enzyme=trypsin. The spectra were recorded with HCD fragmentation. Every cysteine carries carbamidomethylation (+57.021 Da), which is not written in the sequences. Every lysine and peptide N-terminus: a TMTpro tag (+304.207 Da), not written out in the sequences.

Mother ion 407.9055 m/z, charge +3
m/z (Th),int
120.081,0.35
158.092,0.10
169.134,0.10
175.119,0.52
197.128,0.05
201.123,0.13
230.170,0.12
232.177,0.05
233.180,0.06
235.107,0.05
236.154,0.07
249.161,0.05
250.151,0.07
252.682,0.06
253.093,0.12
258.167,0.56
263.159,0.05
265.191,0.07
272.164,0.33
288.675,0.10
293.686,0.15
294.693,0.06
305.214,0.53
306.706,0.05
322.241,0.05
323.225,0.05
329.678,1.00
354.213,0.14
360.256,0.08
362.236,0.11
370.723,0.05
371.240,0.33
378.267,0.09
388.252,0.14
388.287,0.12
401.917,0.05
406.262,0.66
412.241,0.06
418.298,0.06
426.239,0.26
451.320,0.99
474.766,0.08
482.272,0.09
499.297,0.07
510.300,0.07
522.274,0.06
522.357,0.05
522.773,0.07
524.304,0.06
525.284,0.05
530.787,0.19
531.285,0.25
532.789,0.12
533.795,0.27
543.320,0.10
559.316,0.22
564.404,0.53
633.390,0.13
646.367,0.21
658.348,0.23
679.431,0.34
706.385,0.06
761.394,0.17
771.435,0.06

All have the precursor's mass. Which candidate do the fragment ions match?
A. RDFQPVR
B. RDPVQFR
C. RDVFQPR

Answer: A

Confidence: 99%
Peak labels: 120.08 is immonium F; 158.09 is y1-NH3; 175.12 is y1; 250.15 is y4++; 288.68 is b2++; 305.21 is cleaved tag; 354.21 is y3-NH3; 371.24 is y3; 426.24 is b4++; 474.77 is b5++; 482.27 is y4-NH3; 499.30 is y4; 524.30 is b6++; 559.32 is b2-NH3; 646.37 is y5; 706.39 is b3-NH3; 761.39 is y6